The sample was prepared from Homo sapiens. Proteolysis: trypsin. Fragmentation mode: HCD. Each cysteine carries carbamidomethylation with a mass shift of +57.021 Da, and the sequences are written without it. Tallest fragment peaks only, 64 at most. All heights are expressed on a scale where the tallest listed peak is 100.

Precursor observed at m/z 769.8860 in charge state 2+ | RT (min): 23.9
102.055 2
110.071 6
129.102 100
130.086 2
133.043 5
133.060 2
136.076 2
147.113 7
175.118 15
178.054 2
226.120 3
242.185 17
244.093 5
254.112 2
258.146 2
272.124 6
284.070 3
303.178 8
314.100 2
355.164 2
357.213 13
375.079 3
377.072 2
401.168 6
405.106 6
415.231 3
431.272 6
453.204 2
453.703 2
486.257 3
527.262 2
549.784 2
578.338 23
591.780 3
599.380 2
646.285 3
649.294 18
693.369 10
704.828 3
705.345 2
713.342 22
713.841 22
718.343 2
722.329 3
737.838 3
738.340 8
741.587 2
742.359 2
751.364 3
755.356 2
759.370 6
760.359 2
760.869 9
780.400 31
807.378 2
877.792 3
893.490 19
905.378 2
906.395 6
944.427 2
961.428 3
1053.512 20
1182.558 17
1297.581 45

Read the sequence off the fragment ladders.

For the precursor at m/z 769.8860 in charge state 2+, the neutral mass is 1537.757 Da.

Reading from the C-terminal end, the y series starts at water plus a proton (19.018):
y1 175.118: +156.100 = R
y2 303.178: +128.060 = Q
y3 431.272: +128.094 = K
y4 578.338: +147.066 = F
y5 693.369: +115.031 = D
y6 780.400: +87.031 = S
y7 893.490: +113.090 = L/I
y8 1053.512: +160.022 = C(+57.02)
y9 1182.558: +129.046 = E
y10 1297.581: +115.023 = D
Difference between MH+ and the last y ion: 241.18 = a gap that fits K + L/I (order open)

b ladder, read from the N-terminal end, beginning with a proton (1.007):
b2 242.185: +241.178 = a gap that fits K + L/I (order open)
b3 357.213: +115.028 = D
b4 486.257: +129.044 = E
b5 646.285: +160.028 = C(+57.02)
b6 759.370: +113.085 = L/I
b8 961.428: +202.058 = a gap that fits A + M, or D + S (order open)

Combined: <241.178>DECLSDFKQR. These steps give only the mass of each gap. Any L could be I.

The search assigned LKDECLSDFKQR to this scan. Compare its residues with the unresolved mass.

The gap of 241.178 is LK, calculated 241.179.
The whole peptide comes to 1537.756 Da, against 1537.757 measured.

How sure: 0.99
Assignments:
1297.581: y10
780.400: y6
578.338: y4
713.841: y11^2+ isotope
713.342: y11^2+
1053.512: y8
893.490: y7
649.294: y10^2+
242.185: b2
1182.558: y9
175.118: y1
357.213: b3
693.369: y5
303.178: y2
405.106: internal-DEC
759.370: b6
431.272: y3
133.043: Imm-C(cam)
704.828: y11-17^2+
646.285: b5
591.780: y9^2+
961.428: b8
486.257: b4
527.262: y8^2+
102.055: Imm-E